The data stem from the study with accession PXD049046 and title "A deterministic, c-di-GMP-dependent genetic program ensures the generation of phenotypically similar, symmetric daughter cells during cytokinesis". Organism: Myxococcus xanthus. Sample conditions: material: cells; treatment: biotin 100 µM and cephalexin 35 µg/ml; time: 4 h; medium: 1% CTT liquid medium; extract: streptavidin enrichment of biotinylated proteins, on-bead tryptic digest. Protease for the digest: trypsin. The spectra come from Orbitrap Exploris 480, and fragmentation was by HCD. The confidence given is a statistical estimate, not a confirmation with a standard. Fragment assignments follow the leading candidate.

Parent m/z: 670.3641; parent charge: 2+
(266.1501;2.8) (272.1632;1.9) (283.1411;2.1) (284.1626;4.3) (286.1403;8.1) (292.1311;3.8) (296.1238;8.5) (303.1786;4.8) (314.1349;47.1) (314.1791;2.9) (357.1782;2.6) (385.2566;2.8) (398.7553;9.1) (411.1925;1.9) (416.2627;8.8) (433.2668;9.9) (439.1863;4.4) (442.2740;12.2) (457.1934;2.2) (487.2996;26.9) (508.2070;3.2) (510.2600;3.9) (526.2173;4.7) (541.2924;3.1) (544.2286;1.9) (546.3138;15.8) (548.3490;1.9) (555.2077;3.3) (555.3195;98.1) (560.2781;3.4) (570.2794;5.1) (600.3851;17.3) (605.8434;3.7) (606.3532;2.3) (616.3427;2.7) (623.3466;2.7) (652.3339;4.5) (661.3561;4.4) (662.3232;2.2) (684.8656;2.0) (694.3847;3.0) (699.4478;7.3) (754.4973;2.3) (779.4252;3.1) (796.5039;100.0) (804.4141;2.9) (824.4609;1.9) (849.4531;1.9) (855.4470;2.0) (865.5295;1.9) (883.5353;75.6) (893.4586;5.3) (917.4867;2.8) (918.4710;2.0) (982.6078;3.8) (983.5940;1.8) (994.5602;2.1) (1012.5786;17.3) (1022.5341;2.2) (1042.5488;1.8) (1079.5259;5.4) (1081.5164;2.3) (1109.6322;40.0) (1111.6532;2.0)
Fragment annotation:
303.1786  y2 +QR
416.2627  y3 +L
487.2996  y4 +A
600.3851  y5 +I
699.4478  y6 +V
796.5039  y7 +P
398.7553  y7++
883.5353  y8 +S
442.2740  y8++
1012.5786  y9 +E
1109.6322  y10 +P
555.3195  y10++
605.8434  y11++ +T
457.1934  b4
544.2286  b5 +S
865.5295  y8-H2O
433.2668  y8-H2O++
994.5602  y9-H2O
546.3138  y10-H2O++
439.1863  b4-H2O
526.2173  b5-H2O
661.3561  precursor-H2O++
266.1501  internal SPV-H2O
284.1626  internal SPV
296.1238  internal PES-H2O
314.1349  internal PES
510.2600  internal PESPV
Top candidate: ETPESPVIALQR
Match confidence: 0.99
Monoisotopic mass: 1338.7143 Da
Bonds covered: 10 of 11
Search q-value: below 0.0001
From protein: Glutamate--cysteine ligase (BHS09_29035, A0AAE6KUZ0)
Location: 77-88
Taxon: Myxococcus xanthus